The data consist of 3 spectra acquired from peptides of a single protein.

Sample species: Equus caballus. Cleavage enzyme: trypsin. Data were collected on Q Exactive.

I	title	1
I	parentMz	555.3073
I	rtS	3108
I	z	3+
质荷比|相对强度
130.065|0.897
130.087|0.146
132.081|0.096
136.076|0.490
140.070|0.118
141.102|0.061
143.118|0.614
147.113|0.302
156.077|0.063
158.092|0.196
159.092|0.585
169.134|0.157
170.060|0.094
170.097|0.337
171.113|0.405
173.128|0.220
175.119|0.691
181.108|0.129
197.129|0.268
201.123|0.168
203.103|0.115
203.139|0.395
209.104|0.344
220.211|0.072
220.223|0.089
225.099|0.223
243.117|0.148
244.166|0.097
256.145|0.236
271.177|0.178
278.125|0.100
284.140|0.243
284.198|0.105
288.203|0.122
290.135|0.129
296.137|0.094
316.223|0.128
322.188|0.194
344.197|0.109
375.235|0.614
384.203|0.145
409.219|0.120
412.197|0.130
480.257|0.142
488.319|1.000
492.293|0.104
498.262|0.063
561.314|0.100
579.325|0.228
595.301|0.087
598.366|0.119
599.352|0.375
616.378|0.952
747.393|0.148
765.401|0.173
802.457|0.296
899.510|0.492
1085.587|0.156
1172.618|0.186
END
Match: VAIAHSWPWQISLR - confident
Annotation:
- a2, 143.118
- y1-NH3, 158.092
- Imm-W, 159.092
- b2, 171.113
- internal IS-CO, 173.128
- y1, 175.119
- internal AH-CO, 181.108
- internal IS, 201.123
- internal AH, 209.104
- internal HS, 225.099
- internal WP-CO, 256.145
- y2-NH3, 271.177
- internal AHS-H2O, 278.125
- internal WP, 284.140
- b3, 284.198
- y2, 288.203
- internal AHS, 296.137
- internal IAH, 322.188
- y3, 375.235
- internal IAHS, 409.219
- internal PWQ, 412.197
- y4, 488.319
- b5, 492.293
- b6-H2O, 561.314
- b6, 579.325
- y5-H2O, 598.366
- y5-NH3, 599.352
- y5, 616.378
- b7, 765.401
- y6, 802.457
- y7, 899.510
- y8, 1085.587
- y9, 1172.618

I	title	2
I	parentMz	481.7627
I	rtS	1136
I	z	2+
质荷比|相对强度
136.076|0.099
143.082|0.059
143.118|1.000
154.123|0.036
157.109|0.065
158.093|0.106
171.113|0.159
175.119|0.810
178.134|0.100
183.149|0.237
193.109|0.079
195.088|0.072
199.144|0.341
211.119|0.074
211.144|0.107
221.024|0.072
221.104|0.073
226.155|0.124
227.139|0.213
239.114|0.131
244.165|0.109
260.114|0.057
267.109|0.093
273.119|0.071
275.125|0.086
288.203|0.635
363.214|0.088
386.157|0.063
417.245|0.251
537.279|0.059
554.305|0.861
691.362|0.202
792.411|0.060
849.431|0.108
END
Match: LGTHHELR - confident
Annotation:
- a2, 143.118
- y1-H2O, 157.109
- y1-NH3, 158.093
- b2, 171.113
- y1, 175.119
- internal TH-CO, 211.119
- internal TH-H2O, 221.104
- internal TH, 239.114
- a3, 244.165
- internal HE, 267.109
- internal HH, 275.125
- y2, 288.203
- y3, 417.245
- y4-NH3, 537.279
- y4, 554.305
- y5, 691.362
- y6, 792.411
- y7, 849.431

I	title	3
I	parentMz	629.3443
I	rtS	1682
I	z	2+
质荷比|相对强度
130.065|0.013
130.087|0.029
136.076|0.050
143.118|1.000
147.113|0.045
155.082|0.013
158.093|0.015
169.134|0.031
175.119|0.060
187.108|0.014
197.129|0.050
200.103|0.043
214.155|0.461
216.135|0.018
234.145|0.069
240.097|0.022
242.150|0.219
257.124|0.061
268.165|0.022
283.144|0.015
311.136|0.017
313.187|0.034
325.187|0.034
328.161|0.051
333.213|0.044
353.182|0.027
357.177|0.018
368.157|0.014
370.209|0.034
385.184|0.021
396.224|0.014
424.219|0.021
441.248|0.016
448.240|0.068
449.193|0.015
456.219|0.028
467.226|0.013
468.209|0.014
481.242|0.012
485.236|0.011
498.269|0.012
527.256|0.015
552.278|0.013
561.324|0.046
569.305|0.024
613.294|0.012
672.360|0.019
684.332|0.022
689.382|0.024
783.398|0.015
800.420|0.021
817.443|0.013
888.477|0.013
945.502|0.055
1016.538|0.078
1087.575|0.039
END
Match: [Carbamidomethyl]-LAAGAQQIDVSK - fairly confident
Annotation:
- y1-NH3, 130.087
- a1, 143.118
- y1, 147.113
- internal VS, 187.108
- internal AQ, 200.103
- a2, 214.155
- y2-H2O, 216.135
- y2, 234.145
- b2, 242.150
- internal QQ, 257.124
- b3, 313.187
- internal AQQ, 328.161
- y3, 333.213
- internal QID, 357.177
- b4, 370.209
- internal GAQQ, 385.184
- b5, 441.248
- y4, 448.240
- internal QQID, 485.236
- b6-NH3, 552.278
- y5, 561.324
- b6, 569.305
- y6-NH3, 672.360
- y6, 689.382
- y7-NH3, 800.420
- y7, 817.443
- y8, 888.477
- y9, 945.502
- y10, 1016.538
- y11, 1087.575

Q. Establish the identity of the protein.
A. Plasminogen (PLG, P80010).

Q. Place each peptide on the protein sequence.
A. VAIAHSWPWQISLR (114-127), LGTHHELR (165-172), LAAGAQQIDVSK (173-184).

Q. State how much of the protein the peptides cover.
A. 34 of 338 residues (10%).